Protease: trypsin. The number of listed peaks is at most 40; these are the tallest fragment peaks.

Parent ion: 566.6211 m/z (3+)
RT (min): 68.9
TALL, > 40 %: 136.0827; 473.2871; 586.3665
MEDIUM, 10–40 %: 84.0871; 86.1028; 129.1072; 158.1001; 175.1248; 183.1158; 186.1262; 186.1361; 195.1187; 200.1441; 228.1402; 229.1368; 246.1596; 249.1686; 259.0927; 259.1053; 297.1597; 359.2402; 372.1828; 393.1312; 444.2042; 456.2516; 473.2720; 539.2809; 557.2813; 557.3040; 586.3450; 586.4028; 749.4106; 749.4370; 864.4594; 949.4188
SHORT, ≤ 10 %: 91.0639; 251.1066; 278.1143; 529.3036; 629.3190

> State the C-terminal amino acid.
The residue is arginine (R).

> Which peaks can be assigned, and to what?
175.1248 y1+
246.1596 y2+
359.2402 y3+
473.2871 y4+
586.3665 y5+
749.4370 y6+
864.4594 y7+
186.1262 b2+
444.2042 b4+
557.3040 b5+
949.4188 b8+
229.1368 y2-NH3+
456.2516 y4-NH3+
297.1597 b3-H2O+
539.2809 b5-H2O+
529.3036 a5+
200.1441 LN-CO internal
228.1402 LN internal
259.0927 EE internal
278.1143 YN internal
372.1828 EEI internal

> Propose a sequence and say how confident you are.
GKEEIYNDYLNIAR (99%)

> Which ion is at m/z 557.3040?
Assignment for m/z 557.3040: b5+, i.e. the first 5 residues (GKEEI), charge 1+.

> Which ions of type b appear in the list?
b2, b4, b5 and b8.